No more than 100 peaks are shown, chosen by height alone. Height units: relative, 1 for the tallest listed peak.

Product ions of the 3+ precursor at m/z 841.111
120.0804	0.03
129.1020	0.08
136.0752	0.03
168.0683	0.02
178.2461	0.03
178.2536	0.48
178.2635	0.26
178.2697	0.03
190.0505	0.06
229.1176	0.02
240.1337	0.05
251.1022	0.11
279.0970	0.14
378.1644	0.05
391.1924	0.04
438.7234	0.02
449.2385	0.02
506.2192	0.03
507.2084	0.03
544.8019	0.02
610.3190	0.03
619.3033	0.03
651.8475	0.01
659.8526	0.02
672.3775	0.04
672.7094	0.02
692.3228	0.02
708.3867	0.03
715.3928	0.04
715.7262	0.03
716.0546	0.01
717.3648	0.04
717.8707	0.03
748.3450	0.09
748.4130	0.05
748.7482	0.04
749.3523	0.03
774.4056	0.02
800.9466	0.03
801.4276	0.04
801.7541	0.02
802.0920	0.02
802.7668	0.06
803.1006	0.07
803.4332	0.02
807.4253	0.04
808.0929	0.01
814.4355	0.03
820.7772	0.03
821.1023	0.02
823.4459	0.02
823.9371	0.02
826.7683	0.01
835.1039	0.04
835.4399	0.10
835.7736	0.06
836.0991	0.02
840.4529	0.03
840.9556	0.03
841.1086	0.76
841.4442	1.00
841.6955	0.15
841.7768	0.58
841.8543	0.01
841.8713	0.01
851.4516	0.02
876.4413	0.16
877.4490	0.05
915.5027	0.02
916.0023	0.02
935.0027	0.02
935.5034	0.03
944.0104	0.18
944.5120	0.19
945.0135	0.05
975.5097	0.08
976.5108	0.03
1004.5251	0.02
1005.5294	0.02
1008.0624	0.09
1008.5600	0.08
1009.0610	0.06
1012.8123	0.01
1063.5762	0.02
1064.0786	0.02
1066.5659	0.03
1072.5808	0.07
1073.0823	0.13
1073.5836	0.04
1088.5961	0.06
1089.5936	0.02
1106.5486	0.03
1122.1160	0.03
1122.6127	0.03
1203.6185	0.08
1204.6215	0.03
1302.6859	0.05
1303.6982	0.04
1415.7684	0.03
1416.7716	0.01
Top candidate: DYVEKGTQGKIVDLVKELDRDT
Confidence in the match: 99%
Other candidates: -
Modifications: none
Cleavages seen: 17 of 21
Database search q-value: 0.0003
Organism: Homo sapiens
Measured neutral mass: 2520.311 Da
Fragment annotation: imm. Y 136.08 | internal VE 229.12 | a2 251.10 | b2 279.10 | b3 378.16 | y3 391.19 | y7++ 438.72 | y4 506.22 | b4 507.21 | y9++ 544.80 | b11++ 610.32 | y5 619.30 | y11++ 651.85 | b12++ 659.85 | b6 692.32 | y12++ 708.39 | y19+++ 715.39 | y19+++ M+1 715.73 | y19+++ M+2 716.05 | b13++ 717.36 | b13++ M+1 717.87 | y6 748.35 | y20+++ 748.41 | y20+++ M+1 748.75 | y6 M+1 749.35 | y14++ 800.95 | y21+++ 802.77 | y21+++ M+1 803.10 | y21+++ M+2 803.43 | b15-H2O++ 814.44 | b15++ 823.45 | parent-H2O+++ 835.10 | parent-NH3+++ 835.44 | parent-NH3+++ M+1 835.77 | parent+++ 841.11 | parent+++ M+1 841.44 | parent+++ M+2 841.78 | y7 876.44 | y7 M+1 877.45 | y16++ 915.50 | y16++ M+1 916.00 | y17-H2O++ 935.00 | y17-NH3++ 935.50 | y17++ 944.01 | y17++ M+1 944.51 | y17++ M+2 945.01 | y8 975.51 | y8 M+1 976.51 | y18++ 1008.06 | y18++ M+1 1008.56 | y18++ M+2 1009.06 | y19-H2O++ 1063.58 | y19-H2O++ M+1 1064.08 | y19++ 1072.58 | y19++ M+1 1073.08 | y19++ M+2 1073.58 | y9 1088.60 | y9 M+1 1089.59 | b10 1106.55 | y20++ 1122.12 | y20++ M+1 1122.61 | y10 1203.62 | y10 M+1 1204.62 | y11 1302.69 | y11 M+1 1303.70 | y12 1415.77 | y12 M+1 1416.77

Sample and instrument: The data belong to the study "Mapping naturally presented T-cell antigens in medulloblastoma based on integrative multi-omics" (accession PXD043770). Sample organism: Homo sapiens. Conditions of this sample: material: brain tumor tissue; clinical group: medulloblastoma; extract: HLA class II immunoprecipitation (Tü39 and L243). No digest: the peptides were measured without adding a protease. Mass spectrometer Orbitrap Fusion Lumos, fragmentation HCD.